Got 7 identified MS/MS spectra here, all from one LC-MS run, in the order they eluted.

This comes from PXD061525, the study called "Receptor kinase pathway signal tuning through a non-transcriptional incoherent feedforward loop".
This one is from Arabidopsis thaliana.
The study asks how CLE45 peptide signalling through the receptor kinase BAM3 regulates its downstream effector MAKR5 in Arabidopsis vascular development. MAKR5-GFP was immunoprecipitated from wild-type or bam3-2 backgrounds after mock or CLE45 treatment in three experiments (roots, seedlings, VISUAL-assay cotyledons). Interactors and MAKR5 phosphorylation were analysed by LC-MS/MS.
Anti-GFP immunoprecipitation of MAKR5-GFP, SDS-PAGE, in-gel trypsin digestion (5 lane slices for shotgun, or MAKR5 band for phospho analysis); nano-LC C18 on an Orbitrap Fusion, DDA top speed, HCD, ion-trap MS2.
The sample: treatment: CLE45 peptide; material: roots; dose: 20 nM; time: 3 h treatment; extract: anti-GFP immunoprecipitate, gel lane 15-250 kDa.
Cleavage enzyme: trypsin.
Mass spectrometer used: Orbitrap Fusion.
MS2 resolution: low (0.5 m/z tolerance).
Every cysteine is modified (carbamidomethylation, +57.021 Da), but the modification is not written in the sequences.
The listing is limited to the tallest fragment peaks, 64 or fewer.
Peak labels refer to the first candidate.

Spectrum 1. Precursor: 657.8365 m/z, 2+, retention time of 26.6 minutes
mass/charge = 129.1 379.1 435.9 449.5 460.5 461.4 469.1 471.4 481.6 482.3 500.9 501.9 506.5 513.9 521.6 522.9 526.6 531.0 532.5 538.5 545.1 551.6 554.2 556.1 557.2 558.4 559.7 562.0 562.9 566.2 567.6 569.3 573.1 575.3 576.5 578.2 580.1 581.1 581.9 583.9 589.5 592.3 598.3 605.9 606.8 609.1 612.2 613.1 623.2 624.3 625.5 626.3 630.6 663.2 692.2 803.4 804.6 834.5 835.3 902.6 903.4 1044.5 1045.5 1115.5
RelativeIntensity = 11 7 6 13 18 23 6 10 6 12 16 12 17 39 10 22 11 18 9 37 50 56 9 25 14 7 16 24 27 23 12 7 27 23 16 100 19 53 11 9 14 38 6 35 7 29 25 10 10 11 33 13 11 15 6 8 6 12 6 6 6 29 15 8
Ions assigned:
y8	834.5
y10 +PL	1044.5
y10++	522.9
y11 +A	1115.5
b6	538.5
y10-H2O++	513.9
b7-NH3	578.2
y8 isotope	835.3
y10 isotope	1045.5
Proposed sequence: AKAPLGGETEGER
How sure: 0.90
Error: +0.7 ppm; Share of listed intensity explained: 23%; Bond coverage: 4 of 12; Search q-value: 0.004; Measured neutral mass: 1313.658 Da

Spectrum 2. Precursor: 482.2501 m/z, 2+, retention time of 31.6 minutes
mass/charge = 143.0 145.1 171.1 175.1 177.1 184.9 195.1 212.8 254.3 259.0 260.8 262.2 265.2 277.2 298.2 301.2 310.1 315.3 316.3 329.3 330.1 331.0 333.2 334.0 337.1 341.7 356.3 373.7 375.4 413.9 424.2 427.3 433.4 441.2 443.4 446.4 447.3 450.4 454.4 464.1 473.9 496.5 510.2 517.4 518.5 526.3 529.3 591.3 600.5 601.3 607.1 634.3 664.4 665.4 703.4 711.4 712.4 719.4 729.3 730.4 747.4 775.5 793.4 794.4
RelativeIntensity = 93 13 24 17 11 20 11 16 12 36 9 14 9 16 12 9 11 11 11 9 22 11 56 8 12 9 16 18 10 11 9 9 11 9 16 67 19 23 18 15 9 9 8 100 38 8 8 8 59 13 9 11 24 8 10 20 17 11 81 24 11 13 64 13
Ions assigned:
y1 +R	175.1
y2 +S	262.2
y3 +A	333.2
y4 +I	446.4
y5 +A	517.4
y6 +M(+15.99)	664.4
y7 +E	793.4
b2 +GI	171.1
a2	143.0
y5 isotope	518.5
y6 isotope	665.4
y7 isotope	794.4
Proposed sequence: GIEM(+15.99)AIASR
How sure: 0.99
Error: +0.1 ppm; Share of listed intensity explained: 40%; Bond coverage: 7 of 8; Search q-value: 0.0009; Measured neutral mass: 962.486 Da

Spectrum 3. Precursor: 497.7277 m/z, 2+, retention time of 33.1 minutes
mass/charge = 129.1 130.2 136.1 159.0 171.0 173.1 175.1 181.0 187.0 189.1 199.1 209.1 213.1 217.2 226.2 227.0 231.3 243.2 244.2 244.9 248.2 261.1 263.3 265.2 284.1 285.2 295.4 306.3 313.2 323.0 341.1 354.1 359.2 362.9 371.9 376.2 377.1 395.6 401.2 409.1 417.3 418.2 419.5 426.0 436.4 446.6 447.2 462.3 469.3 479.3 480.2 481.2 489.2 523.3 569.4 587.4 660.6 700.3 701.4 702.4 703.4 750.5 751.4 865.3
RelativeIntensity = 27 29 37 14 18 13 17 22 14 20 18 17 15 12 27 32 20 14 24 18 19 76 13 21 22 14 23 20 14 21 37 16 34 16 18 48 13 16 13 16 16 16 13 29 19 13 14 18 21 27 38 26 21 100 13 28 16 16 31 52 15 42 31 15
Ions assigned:
y2 +NK	261.1
y3 +D	376.2
y4 +F	523.3
y7 +GGI	750.5
y8 +D	865.3
b4	359.2
y1-NH3	130.2
y2-H2O	243.2
y2-NH3	244.2
b3-H2O	284.1
a2	217.2
y3 isotope	377.1
Proposed sequence: EDGGIFDNK
How sure: 0.99
Error: +0.5 ppm; Share of listed intensity explained: 28%; Bond coverage: 6 of 8; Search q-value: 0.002; Measured neutral mass: 993.441 Da

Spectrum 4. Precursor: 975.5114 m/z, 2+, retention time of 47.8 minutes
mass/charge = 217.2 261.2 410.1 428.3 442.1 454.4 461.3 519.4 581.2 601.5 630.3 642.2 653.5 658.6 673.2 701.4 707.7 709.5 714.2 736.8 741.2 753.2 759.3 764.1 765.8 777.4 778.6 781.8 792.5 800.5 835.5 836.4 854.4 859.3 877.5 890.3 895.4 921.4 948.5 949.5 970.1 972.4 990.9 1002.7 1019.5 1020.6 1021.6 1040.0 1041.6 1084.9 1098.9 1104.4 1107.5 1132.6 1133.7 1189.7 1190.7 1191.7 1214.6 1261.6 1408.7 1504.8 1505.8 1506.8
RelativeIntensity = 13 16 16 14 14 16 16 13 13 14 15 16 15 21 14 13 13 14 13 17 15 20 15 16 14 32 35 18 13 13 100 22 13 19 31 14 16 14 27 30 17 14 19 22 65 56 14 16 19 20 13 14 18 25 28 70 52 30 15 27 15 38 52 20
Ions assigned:
y5	461.3
y8 +SET	778.6
y9 +G	835.5
y10 +I	948.5
y11 +A	1019.5
y12 +I	1132.6
y13 +G	1189.7
y16 +PFA	1504.8
y16++	753.2
b11	1002.7
b5-H2O	428.3
b9-H2O	800.5
y9 isotope	836.4
y13 isotope	1190.7
Proposed sequence: ITGSSPFAGIAIGSETSGGIK
How sure: 0.90
Error: -1.2 ppm; Share of listed intensity explained: 36%; Bond coverage: 8 of 20; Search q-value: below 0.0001; Measured neutral mass: 1949.008 Da

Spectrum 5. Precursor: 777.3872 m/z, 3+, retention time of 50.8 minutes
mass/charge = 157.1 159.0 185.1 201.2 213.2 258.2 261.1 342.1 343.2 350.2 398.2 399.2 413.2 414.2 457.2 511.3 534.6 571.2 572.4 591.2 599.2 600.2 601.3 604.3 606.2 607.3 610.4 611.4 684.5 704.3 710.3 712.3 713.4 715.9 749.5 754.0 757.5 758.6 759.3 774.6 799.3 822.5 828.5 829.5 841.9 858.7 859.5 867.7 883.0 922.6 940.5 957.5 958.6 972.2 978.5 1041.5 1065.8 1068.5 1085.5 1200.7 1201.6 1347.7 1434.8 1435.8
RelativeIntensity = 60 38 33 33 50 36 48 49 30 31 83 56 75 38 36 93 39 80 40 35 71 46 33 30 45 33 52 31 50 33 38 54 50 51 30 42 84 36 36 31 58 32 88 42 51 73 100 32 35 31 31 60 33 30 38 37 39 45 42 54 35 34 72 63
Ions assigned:
y2 +NK	261.1
y3 +H	398.2
y4 +L	511.3
y5 +V	610.4
y6 +F	757.5
y7 +A	828.5
y8 +E	957.5
y9 +Q	1085.5
y10 +D	1200.7
y11 +F	1347.7
y12 +S	1434.8
y13++ +L	774.6
y14++ +W	867.7
b2 +IA	185.1
a2	157.1
W immonium	159.0
y6 isotope	758.6
y7 isotope	829.5
y8 isotope	958.6
y10 isotope	1201.6
y12 isotope	1435.8
Proposed sequence: IAPDEAWLSFDQEAFVLHNK
How sure: 0.99
Error: +0.8 ppm; Share of listed intensity explained: 37%; Bond coverage: 14 of 19; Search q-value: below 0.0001; Measured neutral mass: 2329.140 Da

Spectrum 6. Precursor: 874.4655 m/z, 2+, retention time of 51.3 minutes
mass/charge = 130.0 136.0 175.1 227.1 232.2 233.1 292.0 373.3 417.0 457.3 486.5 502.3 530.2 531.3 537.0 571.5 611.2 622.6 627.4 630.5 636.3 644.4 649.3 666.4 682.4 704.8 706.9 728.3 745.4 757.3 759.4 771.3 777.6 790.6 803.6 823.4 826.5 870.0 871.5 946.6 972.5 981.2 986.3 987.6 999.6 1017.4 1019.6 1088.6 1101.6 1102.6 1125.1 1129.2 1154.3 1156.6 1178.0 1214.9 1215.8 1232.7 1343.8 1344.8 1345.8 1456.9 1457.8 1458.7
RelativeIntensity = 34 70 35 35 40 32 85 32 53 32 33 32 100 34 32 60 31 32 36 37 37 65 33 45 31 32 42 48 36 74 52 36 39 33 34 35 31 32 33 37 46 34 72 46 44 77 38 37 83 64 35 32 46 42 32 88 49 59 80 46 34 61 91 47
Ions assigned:
y1 +R	175.1
y2 +G	232.2
y6	644.4
y7 +L	757.3
y10 +DTQ	1101.6
y11 +L	1214.9
y12 +E	1343.8
y13 +L	1456.9
b2 +YQ	292.0
y10 isotope	1102.6
y11 isotope	1215.8
y12 isotope	1344.8
Proposed sequence: YQLELDTQLEALVGR
How sure: 0.99
Error: +0.7 ppm; Share of listed intensity explained: 26%; Bond coverage: 8 of 14; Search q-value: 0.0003; Measured neutral mass: 1746.916 Da

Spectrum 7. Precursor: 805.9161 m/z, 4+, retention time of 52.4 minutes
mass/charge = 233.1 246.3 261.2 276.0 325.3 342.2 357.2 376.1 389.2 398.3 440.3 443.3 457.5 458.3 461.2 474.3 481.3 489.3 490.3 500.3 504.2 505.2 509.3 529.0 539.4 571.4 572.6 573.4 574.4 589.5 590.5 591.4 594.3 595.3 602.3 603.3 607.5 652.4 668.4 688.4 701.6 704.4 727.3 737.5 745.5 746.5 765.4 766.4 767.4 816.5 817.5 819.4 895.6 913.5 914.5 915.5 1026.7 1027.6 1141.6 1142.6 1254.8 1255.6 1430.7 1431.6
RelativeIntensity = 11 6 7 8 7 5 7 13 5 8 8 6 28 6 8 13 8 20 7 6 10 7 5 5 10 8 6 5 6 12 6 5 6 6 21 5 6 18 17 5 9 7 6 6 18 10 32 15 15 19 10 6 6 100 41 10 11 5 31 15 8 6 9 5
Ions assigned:
y2 +VK	246.3
y4 +VE	474.3
y5 +D	589.5
y6 +V	688.4
y7 +G	745.5
y8 +A	816.5
y9 +P	913.5
y9++	457.5
y10 +L	1026.7
y11 +D	1141.6
y12 +L	1254.8
b2 +M(+15.99)I	261.2
b3 +D	376.1
b4 +I	489.3
b5 +L	602.3
y3-H2O	357.2
y7-H2O	727.3
y9-H2O	895.6
a2	233.1
a4	461.2
a5	574.4
y5-H2O or y11++	571.4
b6 or y14++	765.4
b4 isotope	490.3
y5 isotope	590.5
b5 isotope	603.3
y7 isotope	746.5
y8 isotope	817.5
y9 isotope	914.5
y10 isotope	1027.6
y11 isotope	1142.6
y12 isotope	1255.6
Proposed sequence: M(+15.99)IDILYPTAQTIDSLM(+15.99)QLDLPAGVDVEVK
How sure: 0.99
Error: +1.8 ppm; Share of listed intensity explained: 66%; Bond coverage: 14 of 28; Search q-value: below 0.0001; Measured neutral mass: 3219.635 Da